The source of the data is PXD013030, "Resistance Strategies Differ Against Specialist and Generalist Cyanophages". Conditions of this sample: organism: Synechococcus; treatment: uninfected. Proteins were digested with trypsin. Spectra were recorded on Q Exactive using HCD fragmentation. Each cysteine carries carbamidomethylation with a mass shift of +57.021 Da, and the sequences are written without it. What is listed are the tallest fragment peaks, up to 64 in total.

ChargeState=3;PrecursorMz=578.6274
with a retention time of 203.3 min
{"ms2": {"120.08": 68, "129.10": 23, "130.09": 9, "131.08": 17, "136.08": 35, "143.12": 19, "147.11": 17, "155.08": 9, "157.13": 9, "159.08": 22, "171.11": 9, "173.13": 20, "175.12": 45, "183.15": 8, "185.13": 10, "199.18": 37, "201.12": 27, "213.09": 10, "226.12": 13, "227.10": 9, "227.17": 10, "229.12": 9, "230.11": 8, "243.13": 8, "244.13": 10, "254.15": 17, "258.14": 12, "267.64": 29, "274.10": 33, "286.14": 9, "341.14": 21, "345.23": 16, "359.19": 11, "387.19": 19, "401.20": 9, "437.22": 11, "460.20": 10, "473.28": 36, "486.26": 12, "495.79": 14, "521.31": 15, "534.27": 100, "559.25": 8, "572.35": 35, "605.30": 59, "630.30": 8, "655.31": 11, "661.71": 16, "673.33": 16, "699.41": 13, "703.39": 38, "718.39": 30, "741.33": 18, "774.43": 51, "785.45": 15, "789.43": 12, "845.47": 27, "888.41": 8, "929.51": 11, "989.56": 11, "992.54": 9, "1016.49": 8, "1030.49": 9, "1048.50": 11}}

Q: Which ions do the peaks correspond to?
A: 175.12 [y(1) +R]; 437.22 [y(3) +FD]; 534.27 [y(4) +P]; 267.64 [y(4)++]; 605.30 [y(5) +A]; 718.39 [y(6) +L]; 789.43 [y(7) +A]; 1048.50 [y(10) +GSD]; 159.08 [b(2) +SA]; 274.10 [b(3) +D]; 387.19 [b(4) +L]; 486.26 [b(5) +V]; 1016.49 [b(11)]; 1030.49 [y(10)-H2O]; 131.08 [a(2)]; 258.14 [int. SLG]; 120.08 [imm. F]

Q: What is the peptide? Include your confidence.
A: SADLVSLGSDALAPFDR (near certain)

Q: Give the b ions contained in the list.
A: b2, b3, b4, b5 and b11.

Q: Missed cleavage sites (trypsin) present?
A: None present.